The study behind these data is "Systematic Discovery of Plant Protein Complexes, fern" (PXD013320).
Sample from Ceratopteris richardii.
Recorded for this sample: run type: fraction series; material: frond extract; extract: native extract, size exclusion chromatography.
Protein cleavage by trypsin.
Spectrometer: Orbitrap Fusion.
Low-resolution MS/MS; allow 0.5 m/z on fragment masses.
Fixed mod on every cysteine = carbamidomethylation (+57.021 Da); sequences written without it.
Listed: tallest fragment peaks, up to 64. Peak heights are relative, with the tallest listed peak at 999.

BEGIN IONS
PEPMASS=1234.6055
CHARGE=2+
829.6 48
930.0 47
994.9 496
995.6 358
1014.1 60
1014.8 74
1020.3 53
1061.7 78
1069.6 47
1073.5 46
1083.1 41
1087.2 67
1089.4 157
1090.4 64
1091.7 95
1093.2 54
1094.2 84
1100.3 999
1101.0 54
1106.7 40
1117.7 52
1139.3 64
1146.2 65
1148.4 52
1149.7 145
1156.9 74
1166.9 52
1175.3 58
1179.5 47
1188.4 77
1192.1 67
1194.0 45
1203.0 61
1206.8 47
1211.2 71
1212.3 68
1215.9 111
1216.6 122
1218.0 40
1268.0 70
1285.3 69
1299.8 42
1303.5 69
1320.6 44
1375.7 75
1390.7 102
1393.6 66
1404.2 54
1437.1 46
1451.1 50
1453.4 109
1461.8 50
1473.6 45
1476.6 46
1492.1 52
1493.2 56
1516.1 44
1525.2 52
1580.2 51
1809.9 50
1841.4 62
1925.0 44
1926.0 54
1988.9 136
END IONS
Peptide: GLVPLPGSNNESWCQGLDGLAQR (0.90)
Mods: only the fixed ones; Elemental formula: C105H166N32O35S; Monoisotopic mass: 2467.1914 Da; Share of listed intensity explained: 39%; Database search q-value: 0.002
Fragment assignments: 1100.3 -> y20++, 994.9 -> y18++, 1149.7 -> y21++, 1988.9 -> y18+, 1390.7 -> y12+, 1303.5 -> y11+, 1926.0 -> b18+ 13C, 1148.4 -> b12-NH3+, 1117.7 -> y10+, 1809.9 -> b17+, 829.6 -> y8+, 1925.0 -> b18+